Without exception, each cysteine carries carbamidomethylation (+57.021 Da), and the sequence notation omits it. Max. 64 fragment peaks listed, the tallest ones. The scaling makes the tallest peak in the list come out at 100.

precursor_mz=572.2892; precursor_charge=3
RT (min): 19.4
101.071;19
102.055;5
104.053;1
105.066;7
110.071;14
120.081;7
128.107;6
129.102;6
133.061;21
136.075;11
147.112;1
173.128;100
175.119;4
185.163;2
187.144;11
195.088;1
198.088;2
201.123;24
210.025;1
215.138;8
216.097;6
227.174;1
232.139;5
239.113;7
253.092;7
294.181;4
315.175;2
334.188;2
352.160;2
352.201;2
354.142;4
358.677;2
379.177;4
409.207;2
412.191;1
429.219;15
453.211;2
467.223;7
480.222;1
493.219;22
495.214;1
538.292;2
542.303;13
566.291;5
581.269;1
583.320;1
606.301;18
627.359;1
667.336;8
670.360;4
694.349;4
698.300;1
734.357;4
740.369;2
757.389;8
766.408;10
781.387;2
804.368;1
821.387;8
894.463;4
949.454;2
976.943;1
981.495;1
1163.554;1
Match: SILTHDVQSQLNM[Oxidation]GR [0.99]
Formula: C70H119N23O25S | Monoisotopic mass: 1713.8468 Da | Error: -0.6 ppm | Share of listed intensity explained: 79% | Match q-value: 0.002 | Protein: Talin rod domain-containing protein 1 (TLNRD1, Q9H1K6) | Location: 90-104 | Neutral mass: 1713.846 Da | Termini: one end was not made by the enzyme | Order not shown by the fragments: S1-I2, L3-H5
Peak assignments:
- a2, 173.128
- b2, 201.123
- y4, 493.219
- Imm-Q, 101.071
- y5, 606.301
- y4-CH4SO, 429.219
- Imm-H, 110.071
- y5-CH4SO, 542.303
- int LT-CO, 187.144
- b7, 766.408
- y7, 821.387
- int LT, 215.138
- y7-CH4SO, 757.389
- b6, 667.336
- int LTHD, 467.223
- int HD, 253.092
- int TH, 239.113
- int QS, 216.097
- y2, 232.139
- prec-H2O³⁺, 566.291
- y6, 734.357
- y1, 175.119
- y6-CH4SO, 670.360
- y3, 379.177
- b8, 894.463
- int THD, 354.142
- int QS-H2O, 198.088
- y3-CH4SO, 315.175
- y8, 949.454
- int THDV, 453.211
- int HDV, 352.160
- Imm-M, 104.053
- y10, 1163.554
- y7-NH3, 804.368
- int IL, 227.174
- b9, 981.495
- int HDVQ, 480.222

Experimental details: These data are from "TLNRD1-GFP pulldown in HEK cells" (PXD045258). Taxon: Homo sapiens. Conditions of this sample: strain: HEK293T; material: cell lysate; genotype: transient expression of GFP-TLNRD1; treatment: GFP-TLNRD1 bait; medium: DMEM with 10% fetal bovine serum; extract: GFP-Trap pulldown. Digestion was done with trypsin. MS2 spectra: HCD, acquired on Orbitrap Fusion Lumos.